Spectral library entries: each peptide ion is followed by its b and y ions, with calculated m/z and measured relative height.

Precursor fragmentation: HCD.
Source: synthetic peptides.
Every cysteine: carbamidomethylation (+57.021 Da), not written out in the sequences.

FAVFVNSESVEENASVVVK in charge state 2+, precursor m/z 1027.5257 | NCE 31
147.113	11	y1+
219.113	73	b2+
246.181	8	y2+
318.181	100	b3+
345.250	31	y3+
444.318	8	y4+
465.250	38	b4+
531.350	12	y5+
564.318	9	b5+
602.387	9	y6+
716.430	20	y7+
845.473	13	y8+
974.515	46	y9+
1073.584	24	y10+
1160.616	41	y11+
1289.658	22	y12+
1376.690	33	y13+
1490.733	53	y14+
1589.802	25	y15+

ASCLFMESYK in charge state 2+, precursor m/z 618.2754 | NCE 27
147.113	6	y1+
159.076	12	b2+
310.176	7	y2+
319.107	20	b3+
397.208	15	y3+
432.191	7	b4+
526.251	14	y4+
539.241	31	y8++
579.260	2	b5+
582.757	4	y9++
657.291	40	y5+
804.360	100	y6+
917.444	59	y7+
1077.474	32	y8+
1164.506	4	y9+

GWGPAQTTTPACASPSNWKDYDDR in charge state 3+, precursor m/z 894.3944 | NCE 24
175.119	12	y1+
244.108	14	b2+
290.146	41	y2+
301.130	8	b3+
398.182	5	b4+
405.173	3	y3+
469.219	15	b5+
499.222	1	y7++
568.236	9	y4+
597.278	15	b6+
648.286	21	y10++
683.263	8	y5+
691.802	12	y11++
698.326	6	b7+
727.321	5	y12++
799.373	5	b8+
811.358	6	y6+
842.855	4	y14++
891.381	100	y15++
900.421	6	b9+
941.905	43	y16++
992.429	56	y17++
997.437	3	y7+
1042.953	91	y18++
1057.473	2	b20++
1068.511	1	b11+
1106.982	25	y19++
1142.500	14	y20++
1191.027	16	y21++
1196.519	4	b22++
1219.537	22	y22++
1295.565	16	y10+
1299.579	2	b13+
1382.597	6	y11+
1386.611	3	b14+
1453.634	2	y12+
1613.665	1	y13+
1781.755	3	y15+

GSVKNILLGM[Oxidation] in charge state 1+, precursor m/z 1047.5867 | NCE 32
223.075	11	y2+
336.159	17	y3+
372.224	20	b4+
486.267	65	b5+
599.351	100	b6+
712.435	89	b7+
804.465	16	y7+
825.519	57	b8+
882.541	32	b9+

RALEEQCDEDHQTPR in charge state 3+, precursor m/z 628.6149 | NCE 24
319.672	100	y5++
441.707	50	y7++
501.278	50	y4+
692.283	100	b11++
756.313	100	b12++
806.836	50	b13++

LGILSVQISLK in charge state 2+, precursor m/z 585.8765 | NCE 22
147.113	5	y1+
171.113	6	b2+
260.197	5	y2+
284.197	55	b3+
347.229	13	y3+
397.281	24	b4+
444.282	7	y8++
460.313	8	y4+
484.313	7	b5+
500.824	24	y9++
529.334	4	y10++
583.381	4	b6+
588.372	18	y5+
687.440	26	y6+
711.440	4	b7+
774.472	100	y7+
824.524	5	b8+
887.556	77	y8+
911.556	3	b9+
1000.640	6	y9+
1057.662	15	y10+

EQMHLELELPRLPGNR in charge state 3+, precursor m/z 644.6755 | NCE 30
175.119	10	y1+
258.108	29	b2+
389.149	2	b3+
405.241	8	y7++
443.236	2	y4+
461.783	39	y8++
526.208	10	b4+
526.304	8	y9++
582.846	27	y10++
647.367	73	y11++
703.909	100	y12++
768.334	2	b6+
772.439	84	y13++
837.959	71	y14++
879.454	4	b15++
1010.461	8	b8+

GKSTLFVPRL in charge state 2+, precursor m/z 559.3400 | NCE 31
186.124	69	b2+
273.156	14	b3+
374.203	8	b4+
385.256	31	y3+
484.324	25	y4+
487.287	13	b5+
493.793	2	b9++
530.829	6	y9++
631.393	79	y5+
634.356	7	b6+
733.424	5	b7+
744.477	31	y6+
845.524	37	y7+
932.556	100	y8+

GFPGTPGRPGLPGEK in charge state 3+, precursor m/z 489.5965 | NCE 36
147.113	38	y1+
205.097	9	b2+
276.155	6	y2+
333.177	7	y3+
427.248	5	y8++
430.230	49	y4+
455.759	3	y9++
504.285	100	y10++
554.809	18	y11++
583.320	38	y12++
631.846	16	y13++
697.388	15	y7+
910.510	6	y9+
1007.563	36	y10+
1037.553	3	b11+
1165.632	8	y12+